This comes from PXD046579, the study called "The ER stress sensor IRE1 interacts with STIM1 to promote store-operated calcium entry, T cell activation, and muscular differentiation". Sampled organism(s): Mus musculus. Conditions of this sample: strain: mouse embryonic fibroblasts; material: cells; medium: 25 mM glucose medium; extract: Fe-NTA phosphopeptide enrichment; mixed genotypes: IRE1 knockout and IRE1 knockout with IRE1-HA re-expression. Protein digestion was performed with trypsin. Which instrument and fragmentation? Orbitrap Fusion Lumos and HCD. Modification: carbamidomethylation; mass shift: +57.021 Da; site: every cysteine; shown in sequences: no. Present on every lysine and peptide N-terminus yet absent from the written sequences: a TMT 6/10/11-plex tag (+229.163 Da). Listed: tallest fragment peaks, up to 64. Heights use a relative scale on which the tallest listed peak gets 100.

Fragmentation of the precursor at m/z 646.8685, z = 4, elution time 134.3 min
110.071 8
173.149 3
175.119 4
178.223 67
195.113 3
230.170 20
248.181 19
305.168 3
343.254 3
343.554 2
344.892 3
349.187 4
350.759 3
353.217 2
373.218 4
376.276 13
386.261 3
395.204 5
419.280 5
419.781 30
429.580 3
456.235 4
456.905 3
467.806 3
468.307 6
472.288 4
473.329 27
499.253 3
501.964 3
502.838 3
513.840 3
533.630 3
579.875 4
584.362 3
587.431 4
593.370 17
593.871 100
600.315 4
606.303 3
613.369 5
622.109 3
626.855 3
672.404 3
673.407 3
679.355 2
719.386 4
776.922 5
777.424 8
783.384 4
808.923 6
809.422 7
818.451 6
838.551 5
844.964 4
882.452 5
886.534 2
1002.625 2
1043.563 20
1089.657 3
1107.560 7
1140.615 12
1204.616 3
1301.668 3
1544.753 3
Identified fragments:
  175.12 y1
  395.20 y3
  783.38 y6
  882.45 y7
  1107.56 y9
  1204.62 y10
  1301.67 y11
  587.43 b1
  838.55 b4
  419.78 b4 2+
  468.31 b5 2+
  593.87 b8 2+
  606.30 y5-CH4SO
  719.39 y6-CH4SO
  818.45 y7-CH4SO
  1043.56 y9-CH4SO
  1140.62 y10-CH4SO
  349.19 int. PPGP
  230.17 intact tag
Likeliest peptide: KPPGPPPGPPPPQVLQM(+15.99)YGR - 0.99
Mods: oxidation on M17 | Formula: C114[13C]8H192N28[15N]2O29S | Monoisotopic mass: 2583.4401 Da | Error: +1.8 ppm | Matched intensity: 46% | Bond coverage: 11 of 19 | Neutral mass: 2583.445 Da | Order not fixed by the main ion series: P2-G4, P6-G8, P12-Q13, L15-M17, Y18-G19